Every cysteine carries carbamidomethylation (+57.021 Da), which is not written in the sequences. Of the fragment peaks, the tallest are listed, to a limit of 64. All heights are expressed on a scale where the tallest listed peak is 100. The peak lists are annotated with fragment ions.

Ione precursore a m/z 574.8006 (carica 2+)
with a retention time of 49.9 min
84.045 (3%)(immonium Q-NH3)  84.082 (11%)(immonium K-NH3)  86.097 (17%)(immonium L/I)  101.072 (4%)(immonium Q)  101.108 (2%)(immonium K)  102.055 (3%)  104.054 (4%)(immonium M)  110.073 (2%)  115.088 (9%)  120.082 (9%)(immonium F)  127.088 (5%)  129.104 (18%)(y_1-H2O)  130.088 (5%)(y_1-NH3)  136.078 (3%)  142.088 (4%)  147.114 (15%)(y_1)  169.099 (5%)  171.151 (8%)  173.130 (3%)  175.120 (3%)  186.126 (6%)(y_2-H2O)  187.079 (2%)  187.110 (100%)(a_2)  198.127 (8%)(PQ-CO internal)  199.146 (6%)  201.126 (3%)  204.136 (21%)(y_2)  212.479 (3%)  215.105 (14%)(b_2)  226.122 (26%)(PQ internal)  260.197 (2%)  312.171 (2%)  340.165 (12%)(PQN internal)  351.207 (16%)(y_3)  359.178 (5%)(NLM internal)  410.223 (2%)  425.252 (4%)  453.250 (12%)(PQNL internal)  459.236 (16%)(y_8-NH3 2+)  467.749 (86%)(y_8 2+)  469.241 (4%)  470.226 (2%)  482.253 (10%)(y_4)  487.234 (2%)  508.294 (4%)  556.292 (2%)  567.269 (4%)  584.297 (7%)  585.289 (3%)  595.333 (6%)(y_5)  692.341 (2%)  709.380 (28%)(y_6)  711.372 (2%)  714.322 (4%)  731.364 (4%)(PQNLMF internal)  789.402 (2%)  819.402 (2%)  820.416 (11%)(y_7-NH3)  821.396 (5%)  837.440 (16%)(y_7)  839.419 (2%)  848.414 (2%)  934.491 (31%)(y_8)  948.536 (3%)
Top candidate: DVPQNLMFGK (99%)
PTMs: none
Molecular formula: C51H81N13O15S
Monoisotopic mass: 1147.5696 Da
Error: +14.8 ppm
Explained intensity: 81%
From protein: CD166 antigen (ALCAM, Q13740)
Position in protein: 46-55
Specificity: one end was not made by the enzyme
Order taken from the database: D1-V2

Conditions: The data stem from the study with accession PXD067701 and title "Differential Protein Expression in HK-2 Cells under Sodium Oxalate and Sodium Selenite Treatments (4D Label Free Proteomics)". The biological material was derived from Homo sapiens. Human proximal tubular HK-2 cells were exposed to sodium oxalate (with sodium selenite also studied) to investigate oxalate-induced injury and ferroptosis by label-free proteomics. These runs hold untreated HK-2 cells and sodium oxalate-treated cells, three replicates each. Sample details: strain: HK-2; material: cells. The digest was prepared with trypsin. Spectra were acquired by HCD fragmentation; the instrument was Q Exactive.